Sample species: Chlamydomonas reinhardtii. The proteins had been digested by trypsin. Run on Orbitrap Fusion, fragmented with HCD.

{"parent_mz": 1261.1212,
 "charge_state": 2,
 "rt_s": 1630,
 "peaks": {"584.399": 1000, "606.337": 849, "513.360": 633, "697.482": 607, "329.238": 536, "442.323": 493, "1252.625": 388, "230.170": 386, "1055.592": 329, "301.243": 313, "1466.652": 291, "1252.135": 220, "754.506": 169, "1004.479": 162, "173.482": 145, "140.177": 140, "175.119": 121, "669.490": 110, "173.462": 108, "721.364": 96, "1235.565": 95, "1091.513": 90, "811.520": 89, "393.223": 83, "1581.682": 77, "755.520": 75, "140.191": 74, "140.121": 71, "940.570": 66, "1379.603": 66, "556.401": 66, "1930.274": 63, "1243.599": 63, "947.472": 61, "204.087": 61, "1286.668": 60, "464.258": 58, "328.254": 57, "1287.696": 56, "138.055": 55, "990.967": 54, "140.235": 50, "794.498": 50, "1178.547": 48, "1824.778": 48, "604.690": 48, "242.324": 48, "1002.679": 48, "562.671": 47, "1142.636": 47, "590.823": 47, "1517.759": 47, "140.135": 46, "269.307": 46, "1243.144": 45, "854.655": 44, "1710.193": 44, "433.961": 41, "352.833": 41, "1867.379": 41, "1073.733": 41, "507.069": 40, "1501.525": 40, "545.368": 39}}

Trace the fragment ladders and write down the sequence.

A neutral mass of 2520.228 Da follows from the precursor at m/z 1261.1212 with charge 2+.

The y-ion series, read from the C-terminus, with a start of 19.018 (water plus a proton):
y1 175.119: +156.101 = R
y3 393.223: +218.104 = a gap that could be A + F
y4 464.258: +71.035 = A
y6 606.337: +142.079 = a mass that would fit A + A
y7 721.364: +115.027 = D
y ion 1004.479: +283.115 = a gap that could be P + W
y ion 1091.513: +87.034 = S
y ion 1178.547: +87.034 = S
y ion 1235.565: +57.018 = G
y ion 1466.652: +231.087 = a gap that could be A + C(+57.02)
y ion 1581.682: +115.030 = D
y ion 1824.778: +243.096 = a gap that could be D + Q, or E + N, or G + W
Between the last y ion and the whole peptide (MH+): 696.46 = an unassigned stretch

Series: b; read from: N-terminus; start: a proton (1.007):
b1 329.238: +328.231 = V with the terminal +229.16
b2 442.323: +113.085 = L/I
b3 513.360: +71.037 = A
b4 584.399: +71.039 = A
b5 697.482: +113.083 = L/I
b6 754.506: +57.024 = G
b7 811.520: +57.014 = G
b8 940.570: +129.050 = E
b9 1055.592: +115.022 = D
b10 1142.636: +87.044 = S
b ion 1517.759: +375.123 = an unassigned stretch

Across the two ladders, b 1142.636 to the complement of y 1235.565: 144.04 = a gap that could be G + S

Together the steps give [+229.1629]-VLAALGGEDS[gap 144.04]GSS[gap 283.115]D[gap 142.079]A[gap 218.104]R, with each open stretch written as its mass. I and L are not distinguished.

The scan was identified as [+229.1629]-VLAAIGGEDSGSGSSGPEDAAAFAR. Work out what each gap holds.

The gap of 144.04 is GS, calculated 144.053.
The gap of 283.115 is GPE, calculated 283.117.
The gap of 142.079 is AA, calculated 142.074.
The gap of 218.104 is FA, calculated 218.106.
Whole peptide: calculated 2520.230 Da, measured 2520.228.

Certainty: very high
Fragment annotation: y1 at 175.12 | y3 at 393.22 | y4 at 464.26 | y6 at 606.34 | y7 at 721.36 | y10 at 1004.48 | y11 at 1091.51 | y12 at 1178.55 | y13 at 1235.57 | y16 at 1466.65 | y17 at 1581.68 | y20 at 1824.78 | b1 at 329.24 | b2 at 442.32 | b3 at 513.36 | b4 at 584.40 | b5 at 697.48 | b6 at 754.51 | b7 at 811.52 | b8 at 940.57 | b9 at 1055.59 | b10 at 1142.64 | b12 at 1286.67 | b15 at 1517.76 | a1 at 301.24 | a4 at 556.40 | a5 at 669.49 | precursor-NH3++ at 1252.63 | cleaved tag at 230.17